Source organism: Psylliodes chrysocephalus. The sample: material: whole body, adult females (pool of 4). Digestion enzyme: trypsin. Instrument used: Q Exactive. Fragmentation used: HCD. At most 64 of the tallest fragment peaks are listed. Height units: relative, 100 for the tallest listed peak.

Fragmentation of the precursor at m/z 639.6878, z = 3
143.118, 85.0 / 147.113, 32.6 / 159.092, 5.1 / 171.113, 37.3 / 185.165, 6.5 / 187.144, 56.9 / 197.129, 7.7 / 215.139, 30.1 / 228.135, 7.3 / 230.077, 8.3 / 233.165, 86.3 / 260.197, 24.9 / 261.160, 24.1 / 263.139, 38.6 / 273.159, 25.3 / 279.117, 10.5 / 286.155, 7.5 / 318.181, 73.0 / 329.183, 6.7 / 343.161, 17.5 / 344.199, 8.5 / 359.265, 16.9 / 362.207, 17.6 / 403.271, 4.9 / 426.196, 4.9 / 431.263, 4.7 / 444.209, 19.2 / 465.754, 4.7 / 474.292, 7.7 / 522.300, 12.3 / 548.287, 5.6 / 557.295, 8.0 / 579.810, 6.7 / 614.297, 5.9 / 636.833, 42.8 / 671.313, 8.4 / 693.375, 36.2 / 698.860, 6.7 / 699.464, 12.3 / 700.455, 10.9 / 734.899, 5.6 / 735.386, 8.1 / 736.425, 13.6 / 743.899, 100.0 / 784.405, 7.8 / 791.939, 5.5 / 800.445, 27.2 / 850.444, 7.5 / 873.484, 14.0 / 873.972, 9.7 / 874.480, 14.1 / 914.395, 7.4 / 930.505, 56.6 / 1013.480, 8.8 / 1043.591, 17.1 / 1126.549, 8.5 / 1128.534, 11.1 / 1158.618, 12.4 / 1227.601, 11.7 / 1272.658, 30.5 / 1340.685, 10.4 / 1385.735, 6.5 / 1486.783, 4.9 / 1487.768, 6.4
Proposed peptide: GLFITINDIGHVYDVIK (near certain)
Modifications: none
Bond coverage: 14 of 16
Protein match: Malic enzyme (PSYICH_LOCUS2611, A0A9P0CCI7)
Protein positions: 157-173
Order not shown by the fragments: G1-L2, V12-Y13
Assigned peaks:
143.118, 85.0 = a2 / 147.113, 32.6 = y1 / 159.092, 5.1 = n/a / 171.113, 37.3 = b2 / 185.165, 6.5 = n/a / 187.144, 56.9 = internal IT-CO / 197.129, 7.7 = internal IT-H2O / 215.139, 30.1 = internal IT / 228.135, 7.3 = internal IN / 230.077, 8.3 = internal ND / 233.165, 86.3 = internal LF-CO / 260.197, 24.9 = y2 / 261.160, 24.1 = internal LF / 263.139, 38.6 = internal VY / 273.159, 25.3 = n/a / 279.117, 10.5 = n/a / 286.155, 7.5 = n/a / 318.181, 73.0 = b3 / 329.183, 6.7 = internal TIN / 343.161, 17.5 = internal IND / 344.199, 8.5 = internal FIT-H2O / 359.265, 16.9 = y3 / 362.207, 17.6 = internal FIT / 403.271, 4.9 = a4 / 426.196, 4.9 = n/a / 431.263, 4.7 = b4 / 444.209, 19.2 = internal TIND / 465.754, 4.7 = y8++ / 474.292, 7.7 = y4 / 522.300, 12.3 = y9++ / 548.287, 5.6 = n/a / 557.295, 8.0 = n/a / 579.810, 6.7 = y10++ / 614.297, 5.9 = n/a / 636.833, 42.8 = y11++ / 671.313, 8.4 = n/a / 693.375, 36.2 = y12++ / 698.860, 6.7 = n/a / 699.464, 12.3 = n/a / 700.455, 10.9 = n/a / 734.899, 5.6 = y13-H2O++ / 735.386, 8.1 = y13-NH3++ / 736.425, 13.6 = y6 / 743.899, 100.0 = y13++ / 784.405, 7.8 = n/a / 791.939, 5.5 = n/a / 800.445, 27.2 = y14++ / 850.444, 7.5 = n/a / 873.484, 14.0 = y7 / 873.972, 9.7 = y15++ / 874.480, 14.1 = y15++ isotope / 914.395, 7.4 = n/a / 930.505, 56.6 = y8 / 1013.480, 8.8 = n/a / 1043.591, 17.1 = y9 / 1126.549, 8.5 = n/a / 1128.534, 11.1 = n/a / 1158.618, 12.4 = y10 / 1227.601, 11.7 = n/a / 1272.658, 30.5 = y11 / 1340.685, 10.4 = n/a / 1385.735, 6.5 = y12 / 1486.783, 4.9 = y13 / 1487.768, 6.4 = n/a